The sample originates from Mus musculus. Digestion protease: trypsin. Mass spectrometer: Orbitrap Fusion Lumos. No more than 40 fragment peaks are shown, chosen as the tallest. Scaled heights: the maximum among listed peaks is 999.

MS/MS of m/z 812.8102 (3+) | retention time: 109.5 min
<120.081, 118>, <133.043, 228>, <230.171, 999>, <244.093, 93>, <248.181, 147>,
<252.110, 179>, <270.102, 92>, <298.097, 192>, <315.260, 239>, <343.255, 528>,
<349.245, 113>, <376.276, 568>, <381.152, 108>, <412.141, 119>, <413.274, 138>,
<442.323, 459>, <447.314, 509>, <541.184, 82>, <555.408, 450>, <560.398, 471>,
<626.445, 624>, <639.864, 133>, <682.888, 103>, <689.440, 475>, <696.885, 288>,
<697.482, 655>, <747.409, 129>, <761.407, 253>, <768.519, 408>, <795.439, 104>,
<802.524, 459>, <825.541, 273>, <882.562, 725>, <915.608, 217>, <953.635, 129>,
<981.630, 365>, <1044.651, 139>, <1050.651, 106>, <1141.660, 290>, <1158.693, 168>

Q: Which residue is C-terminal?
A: K, lysine.

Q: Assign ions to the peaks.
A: 376.276 y1 +K(tmt), 447.314 y2 +A, 560.398 y3 +L, 689.440 y4 +E, 802.524 y5 +L, 915.608 y6 +L, 1044.651 y7 +E, 1158.693 y8 +N, 343.255 b1 +(tmt)-I, 442.323 b2 +V, 555.408 b3 +L, 626.445 b4 +A, 697.482 b5 +A, 768.519 b6 +A, 825.541 b7 +G, 882.562 b8 +G, 981.630 b9 +V, 1141.660 b10 +C(cam), 639.864 b11(2+) +H, 696.885 b12(2+) +N, 761.407 b13(2+) +E, 315.260 a1, 953.635 a9, 244.093 internal NE, 252.110 internal HN, 270.102 internal C(cam)H-CO, 298.097 internal C(cam)H, 381.152 internal HNE, 412.141 internal C(cam)HN, 541.184 internal C(cam)HNE, 133.043 immonium C(cam), 230.171 cleaved tag

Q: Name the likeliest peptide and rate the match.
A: (tmt)-IVLAAAGGVC(cam)HNELLELAK(tmt)
Conf.: 99%
Other candidates: none

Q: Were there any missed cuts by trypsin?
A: There are none.